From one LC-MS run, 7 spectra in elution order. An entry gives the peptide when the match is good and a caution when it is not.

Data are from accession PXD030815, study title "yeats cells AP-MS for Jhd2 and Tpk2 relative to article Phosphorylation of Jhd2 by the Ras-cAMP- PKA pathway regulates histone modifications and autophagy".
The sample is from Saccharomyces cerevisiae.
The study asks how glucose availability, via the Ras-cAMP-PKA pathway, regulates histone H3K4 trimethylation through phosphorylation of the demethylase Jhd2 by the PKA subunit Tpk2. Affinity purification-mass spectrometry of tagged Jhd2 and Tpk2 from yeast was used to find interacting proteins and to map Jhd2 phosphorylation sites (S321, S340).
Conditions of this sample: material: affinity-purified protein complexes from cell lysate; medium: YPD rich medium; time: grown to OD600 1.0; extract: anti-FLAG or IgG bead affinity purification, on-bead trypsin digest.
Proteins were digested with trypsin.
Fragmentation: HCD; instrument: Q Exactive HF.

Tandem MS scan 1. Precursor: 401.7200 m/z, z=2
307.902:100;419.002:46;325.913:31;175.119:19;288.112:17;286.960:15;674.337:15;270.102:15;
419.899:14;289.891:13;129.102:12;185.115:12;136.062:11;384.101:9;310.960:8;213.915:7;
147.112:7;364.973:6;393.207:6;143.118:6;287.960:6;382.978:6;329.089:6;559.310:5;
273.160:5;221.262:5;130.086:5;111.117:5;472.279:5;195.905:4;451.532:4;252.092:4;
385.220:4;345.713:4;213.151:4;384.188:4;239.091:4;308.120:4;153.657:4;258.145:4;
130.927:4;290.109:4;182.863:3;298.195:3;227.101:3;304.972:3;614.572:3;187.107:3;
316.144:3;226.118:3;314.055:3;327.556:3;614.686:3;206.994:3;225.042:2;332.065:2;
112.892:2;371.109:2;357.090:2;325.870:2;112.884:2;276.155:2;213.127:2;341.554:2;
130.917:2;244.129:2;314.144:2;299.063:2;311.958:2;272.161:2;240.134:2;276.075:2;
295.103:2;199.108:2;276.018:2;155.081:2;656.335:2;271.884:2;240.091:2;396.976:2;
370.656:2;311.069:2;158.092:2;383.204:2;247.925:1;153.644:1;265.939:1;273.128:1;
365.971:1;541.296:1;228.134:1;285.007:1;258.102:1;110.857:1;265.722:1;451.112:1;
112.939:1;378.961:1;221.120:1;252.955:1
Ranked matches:
1. KDSPVEK, probability 0.80
Annotation:
| m/z | ion |
|---|---|
| 129.10 | y_1-H2O |
| 130.09 | y_1-NH3 |
| 147.11 | y_1 |
| 226.12 | b_2-H2O |
| 227.10 | b_2-NH3 |
| 244.13 | b_2 |
| 258.15 | y_2-H2O |
| 276.16 | y_2 |
| 393.21 | parent-NH3^2 |
| 472.28 | y_4 |
| 541.30 | y_5-H2O |
| 559.31 | y_5 |
| 656.34 | b_6 |
| 674.34 | y_6 |

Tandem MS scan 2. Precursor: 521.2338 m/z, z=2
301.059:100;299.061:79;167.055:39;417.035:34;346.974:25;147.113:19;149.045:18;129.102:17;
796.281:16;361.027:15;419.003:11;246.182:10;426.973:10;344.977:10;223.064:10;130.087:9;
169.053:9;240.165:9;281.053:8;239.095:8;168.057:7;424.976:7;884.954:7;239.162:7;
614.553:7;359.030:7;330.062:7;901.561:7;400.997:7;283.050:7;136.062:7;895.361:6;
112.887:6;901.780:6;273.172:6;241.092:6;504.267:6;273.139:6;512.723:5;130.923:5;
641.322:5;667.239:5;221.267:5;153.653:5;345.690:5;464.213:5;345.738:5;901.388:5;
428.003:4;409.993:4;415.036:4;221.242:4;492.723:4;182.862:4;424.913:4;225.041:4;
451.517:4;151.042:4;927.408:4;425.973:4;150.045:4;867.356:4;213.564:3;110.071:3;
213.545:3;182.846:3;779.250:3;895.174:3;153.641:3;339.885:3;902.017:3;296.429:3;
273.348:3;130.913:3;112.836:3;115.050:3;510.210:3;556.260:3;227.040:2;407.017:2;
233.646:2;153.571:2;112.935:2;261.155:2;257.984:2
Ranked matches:
1. GGGDNHEEVK, probability 0.85
PTMs: none
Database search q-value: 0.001
Peptide ends: one end was not made by the enzyme
Annotation:
| m/z | ion |
|---|---|
| 110.07 | immonium H |
| 115.05 | b_2 |
| 129.10 | y_1-H2O |
| 130.09 | y_1-NH3 |
| 147.11 | y_1 |
| 246.18 | y_2 |
| 464.21 | y_8^2 |
| 492.72 | y_9^2 |
| 504.27 | y_4 |
| 512.72 | parent-NH3^2 |
| 641.32 | y_5 |
| 667.24 | b_7 |
| 779.25 | b_8-NH3 |
| 796.28 | b_8 |
| 867.36 | a_9 |
| 895.36 | b_9 |
| 927.41 | y_8 |

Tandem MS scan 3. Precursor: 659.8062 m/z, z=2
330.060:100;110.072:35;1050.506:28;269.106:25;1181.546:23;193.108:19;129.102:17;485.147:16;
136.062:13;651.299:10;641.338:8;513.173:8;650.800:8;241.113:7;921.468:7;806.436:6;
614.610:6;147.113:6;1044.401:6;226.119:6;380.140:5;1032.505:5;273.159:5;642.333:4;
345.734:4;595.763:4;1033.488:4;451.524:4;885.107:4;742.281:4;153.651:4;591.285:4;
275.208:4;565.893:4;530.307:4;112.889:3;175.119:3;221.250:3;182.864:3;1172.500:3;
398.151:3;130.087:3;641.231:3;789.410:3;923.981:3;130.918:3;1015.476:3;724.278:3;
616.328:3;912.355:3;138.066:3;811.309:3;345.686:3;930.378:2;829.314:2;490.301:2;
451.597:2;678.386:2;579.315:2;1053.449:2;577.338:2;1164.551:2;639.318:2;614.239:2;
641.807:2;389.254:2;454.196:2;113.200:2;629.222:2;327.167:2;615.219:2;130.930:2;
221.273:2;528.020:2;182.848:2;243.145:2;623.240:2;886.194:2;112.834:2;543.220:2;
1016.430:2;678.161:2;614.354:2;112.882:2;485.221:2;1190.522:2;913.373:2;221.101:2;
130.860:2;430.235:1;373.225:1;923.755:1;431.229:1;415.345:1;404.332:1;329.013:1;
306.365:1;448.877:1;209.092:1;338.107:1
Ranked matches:
1. HMEDQTSTNKK, probability 0.99
PTMs: none
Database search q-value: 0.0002
Peptide ends: one end was not made by the enzyme
Annotation:
| m/z | ion |
|---|---|
| 110.07 | immonium H |
| 129.10 | y_1-H2O |
| 130.09 | y_1-NH3 |
| 147.11 | y_1 |
| 241.11 | a_2 |
| 243.15 | internal NK |
| 269.11 | b_2 |
| 275.21 | y_2 |
| 380.14 | b_3-H2O |
| 389.25 | y_3 |
| 398.15 | b_3 |
| 490.30 | y_4 |
| 513.17 | b_4 |
| 577.34 | y_5 |
| 591.29 | y_10^2 |
| 641.23 | b_5 |
| 650.80 | parent-H2O^2 |
| 651.30 | parent-NH3^2 |
| 678.39 | y_6 |
| 724.28 | b_6-H2O |
| 742.28 | b_6 |
| 789.41 | y_7-NH3 |
| 806.44 | y_7 |
| 811.31 | b_7-H2O |
| 829.31 | b_7 |
| 912.36 | b_8-H2O |
| 921.47 | y_8 |
| 930.38 | b_8 |
| 1032.51 | y_9-H2O |
| 1033.49 | y_9-NH3 |
| 1044.40 | b_9 |
| 1050.51 | y_9 |
| 1172.50 | b_10 |
| 1181.55 | y_10 |

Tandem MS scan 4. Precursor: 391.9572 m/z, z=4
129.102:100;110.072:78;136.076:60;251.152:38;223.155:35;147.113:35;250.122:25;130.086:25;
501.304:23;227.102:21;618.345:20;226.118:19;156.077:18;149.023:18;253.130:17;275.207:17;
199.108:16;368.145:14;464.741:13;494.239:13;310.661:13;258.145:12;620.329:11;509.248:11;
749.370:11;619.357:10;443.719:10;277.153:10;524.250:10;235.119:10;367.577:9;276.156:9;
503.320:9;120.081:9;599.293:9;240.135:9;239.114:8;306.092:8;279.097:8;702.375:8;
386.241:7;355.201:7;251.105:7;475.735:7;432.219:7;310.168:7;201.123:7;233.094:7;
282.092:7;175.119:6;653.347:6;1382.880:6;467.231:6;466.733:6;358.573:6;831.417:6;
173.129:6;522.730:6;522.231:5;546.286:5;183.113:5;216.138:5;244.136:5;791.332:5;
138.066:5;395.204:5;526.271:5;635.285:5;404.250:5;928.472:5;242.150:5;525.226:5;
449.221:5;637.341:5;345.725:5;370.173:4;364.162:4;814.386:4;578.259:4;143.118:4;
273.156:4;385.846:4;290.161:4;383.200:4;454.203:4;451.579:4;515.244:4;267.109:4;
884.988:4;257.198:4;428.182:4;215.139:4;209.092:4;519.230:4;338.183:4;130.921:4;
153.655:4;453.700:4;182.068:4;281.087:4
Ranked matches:
1. HISGNKPESNPEKK, probability 0.99
PTMs: none
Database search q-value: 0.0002
Peptide ends: one end was not made by the enzyme
Annotation:
| m/z | ion |
|---|---|
| 110.07 | immonium H |
| 129.10 | y_1-H2O |
| 130.09 | y_1-NH3 |
| 147.11 | y_1 |
| 223.16 | a_2 |
| 240.14 | internal ISG-H2O |
| 242.15 | y_4-H2O^2 |
| 251.15 | b_2 |
| 257.20 | y_2-H2O |
| 258.15 | internal ISG |
| 275.21 | y_2 |
| 310.17 | y_8^3 |
| 310.66 | b_6-NH3^2 |
| 338.18 | b_3 |
| 386.24 | y_3-H2O |
| 395.20 | b_4 |
| 404.25 | y_3 |
| 432.22 | b_8^2 |
| 464.74 | y_8^2 |
| 466.73 | b_9-H2O^2 |
| 467.23 | b_9-NH3^2 |
| 475.74 | b_9^2 |
| 501.30 | y_4 |
| 509.25 | b_5 |
| 524.25 | b_10-NH3^2 |
| 525.23 | internal PESNP |
| 637.34 | b_6 |
| 702.38 | y_6 |
| 814.39 | y_7-NH3 |
| 831.42 | y_7 |
| 928.47 | y_8 |

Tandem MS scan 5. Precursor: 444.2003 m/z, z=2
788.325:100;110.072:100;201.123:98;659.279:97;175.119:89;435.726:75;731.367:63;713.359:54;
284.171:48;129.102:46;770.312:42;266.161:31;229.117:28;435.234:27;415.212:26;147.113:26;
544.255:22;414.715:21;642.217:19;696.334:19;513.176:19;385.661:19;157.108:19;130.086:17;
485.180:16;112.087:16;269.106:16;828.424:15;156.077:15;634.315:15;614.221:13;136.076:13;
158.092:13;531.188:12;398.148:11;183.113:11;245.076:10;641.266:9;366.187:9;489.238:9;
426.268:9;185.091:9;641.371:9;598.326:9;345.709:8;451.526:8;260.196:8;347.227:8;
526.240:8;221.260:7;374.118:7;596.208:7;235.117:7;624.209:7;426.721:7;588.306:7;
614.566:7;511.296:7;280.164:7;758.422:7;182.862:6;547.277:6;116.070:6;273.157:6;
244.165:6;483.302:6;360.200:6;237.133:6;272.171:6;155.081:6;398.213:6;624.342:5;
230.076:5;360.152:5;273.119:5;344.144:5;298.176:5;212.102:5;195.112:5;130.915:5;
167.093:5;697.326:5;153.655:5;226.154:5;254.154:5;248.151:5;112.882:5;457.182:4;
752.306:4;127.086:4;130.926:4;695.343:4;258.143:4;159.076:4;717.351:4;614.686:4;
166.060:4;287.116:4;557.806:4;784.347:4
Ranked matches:
1. VEDEMHK, probability 0.99
PTMs: none
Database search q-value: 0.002
Peptide ends: one end was not made by the enzyme
Annotation:
| m/z | ion |
|---|---|
| 110.07 | immonium H |
| 129.10 | y_1-H2O |
| 130.09 | y_1-NH3 |
| 147.11 | y_1 |
| 201.12 | a_2 |
| 229.12 | b_2 |
| 266.16 | y_2-H2O |
| 284.17 | y_2 |
| 344.14 | b_3 |
| 374.12 | internal EDE |
| 385.66 | y_6-H2O^2 |
| 398.15 | internal EMH |
| 415.21 | y_3 |
| 513.18 | internal DEMH |
| 526.24 | y_4-H2O |
| 544.26 | y_4 |
| 641.27 | y_5-H2O |
| 659.28 | y_5 |
| 770.31 | y_6-H2O |
| 788.33 | y_6 |

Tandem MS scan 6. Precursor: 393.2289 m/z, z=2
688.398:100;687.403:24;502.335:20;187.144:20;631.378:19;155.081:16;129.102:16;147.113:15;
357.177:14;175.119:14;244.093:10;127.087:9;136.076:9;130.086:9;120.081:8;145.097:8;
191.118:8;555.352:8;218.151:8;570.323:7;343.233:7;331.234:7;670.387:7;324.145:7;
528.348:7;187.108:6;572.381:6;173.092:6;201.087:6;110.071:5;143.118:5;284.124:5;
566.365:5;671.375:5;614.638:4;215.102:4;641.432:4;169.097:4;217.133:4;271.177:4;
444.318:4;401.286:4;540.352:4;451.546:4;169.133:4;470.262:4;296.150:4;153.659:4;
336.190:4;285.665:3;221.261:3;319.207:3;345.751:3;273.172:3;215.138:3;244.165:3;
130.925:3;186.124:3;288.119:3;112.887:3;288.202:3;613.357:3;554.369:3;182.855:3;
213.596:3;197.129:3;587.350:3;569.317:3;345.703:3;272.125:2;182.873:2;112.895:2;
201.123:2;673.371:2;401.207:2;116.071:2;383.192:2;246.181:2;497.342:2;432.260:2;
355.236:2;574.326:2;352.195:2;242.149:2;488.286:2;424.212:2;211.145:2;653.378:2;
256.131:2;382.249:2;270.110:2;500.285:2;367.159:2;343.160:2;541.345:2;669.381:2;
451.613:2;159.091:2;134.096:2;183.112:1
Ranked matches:
1. PGETIIR, probability 0.99
PTMs: none
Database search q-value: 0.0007
Peptide ends: one end was not made by the enzyme
Annotation:
| m/z | ion |
|---|---|
| 127.09 | a_2 |
| 155.08 | b_2 |
| 175.12 | y_1 |
| 256.13 | a_3 |
| 270.11 | internal GET-H2O |
| 271.18 | y_2-NH3 |
| 284.12 | b_3 |
| 288.12 | internal GET |
| 288.20 | y_2 |
| 336.19 | y_6-NH3^2 |
| 367.16 | b_4-H2O |
| 401.29 | y_3 |
| 502.34 | y_4 |
| 631.38 | y_5 |
| 670.39 | y_6-H2O |
| 671.38 | y_6-NH3 |
| 688.40 | y_6 |

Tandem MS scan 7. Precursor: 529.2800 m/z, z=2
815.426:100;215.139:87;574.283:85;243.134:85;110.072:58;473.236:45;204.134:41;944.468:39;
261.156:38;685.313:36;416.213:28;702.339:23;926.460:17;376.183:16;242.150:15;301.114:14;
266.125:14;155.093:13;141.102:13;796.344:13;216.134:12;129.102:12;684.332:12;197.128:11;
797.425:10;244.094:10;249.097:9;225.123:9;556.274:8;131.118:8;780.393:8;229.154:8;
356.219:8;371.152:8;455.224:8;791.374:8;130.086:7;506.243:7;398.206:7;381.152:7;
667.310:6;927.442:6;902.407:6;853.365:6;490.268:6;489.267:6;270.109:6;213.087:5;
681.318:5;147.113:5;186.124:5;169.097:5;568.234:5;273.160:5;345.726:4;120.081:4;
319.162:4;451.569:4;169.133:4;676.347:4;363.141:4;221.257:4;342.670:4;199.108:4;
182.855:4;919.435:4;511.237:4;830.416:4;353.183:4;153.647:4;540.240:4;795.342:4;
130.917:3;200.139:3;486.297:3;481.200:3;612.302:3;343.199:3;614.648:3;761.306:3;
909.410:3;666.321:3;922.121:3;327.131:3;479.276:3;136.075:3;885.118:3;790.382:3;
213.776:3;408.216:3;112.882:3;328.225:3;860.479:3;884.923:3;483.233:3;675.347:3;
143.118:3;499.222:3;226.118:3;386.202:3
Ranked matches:
1. IELQTGPDGK, probability 0.99
PTMs: none
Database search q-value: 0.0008
Peptide ends: one end was not made by the enzyme
Annotation:
| m/z | ion |
|---|---|
| 129.10 | y_1-H2O |
| 130.09 | y_1-NH3 |
| 147.11 | y_1 |
| 186.12 | y_2-H2O |
| 204.13 | y_2 |
| 213.09 | internal PD |
| 215.14 | a_2 |
| 225.12 | b_2-H2O |
| 242.15 | internal LQ |
| 243.13 | b_2 |
| 270.11 | internal GPD |
| 319.16 | y_3 |
| 327.13 | internal GPDG |
| 328.23 | a_3 |
| 342.67 | y_7-H2O^2 |
| 343.20 | internal LQT |
| 356.22 | b_3 |
| 398.21 | y_4-H2O |
| 408.22 | y_8^2 |
| 416.21 | y_4 |
| 455.22 | y_5-H2O |
| 473.24 | y_5 |
| 556.27 | y_6-H2O |
| 574.28 | y_6 |
| 684.33 | y_7-H2O |
| 685.31 | y_7-NH3 |
| 702.34 | y_7 |
| 815.43 | y_8 |
| 926.46 | y_9-H2O |
| 927.44 | y_9-NH3 |
| 944.47 | y_9 |